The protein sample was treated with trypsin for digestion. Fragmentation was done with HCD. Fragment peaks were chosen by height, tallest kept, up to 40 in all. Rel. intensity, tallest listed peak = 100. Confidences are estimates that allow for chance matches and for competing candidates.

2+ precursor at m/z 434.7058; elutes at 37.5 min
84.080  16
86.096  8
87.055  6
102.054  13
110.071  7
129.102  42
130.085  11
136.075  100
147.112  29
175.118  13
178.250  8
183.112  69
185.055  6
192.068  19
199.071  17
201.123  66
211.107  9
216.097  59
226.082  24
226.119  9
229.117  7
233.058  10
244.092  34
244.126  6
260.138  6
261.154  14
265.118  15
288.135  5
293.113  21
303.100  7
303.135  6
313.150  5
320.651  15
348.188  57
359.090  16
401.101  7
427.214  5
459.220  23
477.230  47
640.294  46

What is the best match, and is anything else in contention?
EVYESNK, very high, 99%

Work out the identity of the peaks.
imm K-NH3 at 84.080, imm N at 87.055, a1 at 102.054, y1-H2O at 129.102, y1-NH3 at 130.085, imm Y at 136.075, y1 at 147.112, a2 at 201.123, b2-H2O at 211.107, b2 at 229.117, y2-NH3 at 244.126, y2 at 261.154, int. YE-CO at 265.118, int. YE at 293.113, y5 2+ at 320.651, y3 at 348.188, y4-H2O at 459.220, y4 at 477.230, y5 at 640.294

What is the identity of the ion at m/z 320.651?
The m/z 320.651 peak is y5 2+, meaning the last 5 residues (YESNK), charge 2+.